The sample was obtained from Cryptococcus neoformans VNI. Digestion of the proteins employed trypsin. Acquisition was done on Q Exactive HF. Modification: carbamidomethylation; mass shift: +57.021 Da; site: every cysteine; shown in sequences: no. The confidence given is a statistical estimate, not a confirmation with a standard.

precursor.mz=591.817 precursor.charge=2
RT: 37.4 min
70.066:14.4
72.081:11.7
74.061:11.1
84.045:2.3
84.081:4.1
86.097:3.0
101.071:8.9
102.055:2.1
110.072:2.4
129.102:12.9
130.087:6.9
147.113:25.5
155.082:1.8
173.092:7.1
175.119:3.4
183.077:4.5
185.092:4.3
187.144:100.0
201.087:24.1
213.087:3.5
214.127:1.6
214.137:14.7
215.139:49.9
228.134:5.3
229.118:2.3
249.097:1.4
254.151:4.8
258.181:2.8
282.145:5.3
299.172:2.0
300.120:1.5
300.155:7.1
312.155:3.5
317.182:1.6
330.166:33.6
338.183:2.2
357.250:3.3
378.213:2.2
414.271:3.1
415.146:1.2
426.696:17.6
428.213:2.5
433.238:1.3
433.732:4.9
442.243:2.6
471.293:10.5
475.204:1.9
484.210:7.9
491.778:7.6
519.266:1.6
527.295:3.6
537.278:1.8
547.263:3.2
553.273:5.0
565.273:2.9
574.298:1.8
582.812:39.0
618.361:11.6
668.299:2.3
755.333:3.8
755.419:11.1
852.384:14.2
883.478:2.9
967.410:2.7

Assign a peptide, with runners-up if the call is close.
EAVQHFGGPLK
Match probability: 99%

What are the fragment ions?
147.113 y1; 357.250 y3; 414.271 y4; 471.293 y5; 618.361 y6; 755.419 y7; 378.213 y7²⁺; 883.478 y8; 442.243 y8²⁺; 491.778 y9²⁺; 527.295 y10²⁺; 201.087 b2; 300.155 b3; 428.213 b4; 565.273 b5; 129.102 y1-H2O; 130.087 y1-NH3; 433.732 y8-NH3²⁺; 183.077 b2-H2O; 282.145 b3-H2O; 547.263 b5-H2O; 102.055 a1; 173.092 a2; 537.278 a5; 582.812 parent-H2O²⁺; 299.172 int. AVQ; 70.066 imm. P; 72.081 imm. V; 84.045 imm. E-H2O; 84.081 imm. K-NH3; 86.097 imm. L/I; 101.071 imm. Q; 110.072 imm. H

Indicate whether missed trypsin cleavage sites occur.
No missed sites.

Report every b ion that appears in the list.
b2, b3, b4 and b5.

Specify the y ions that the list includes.
y1, y3, y4, y5, y6, y7, y8, y9 and y10.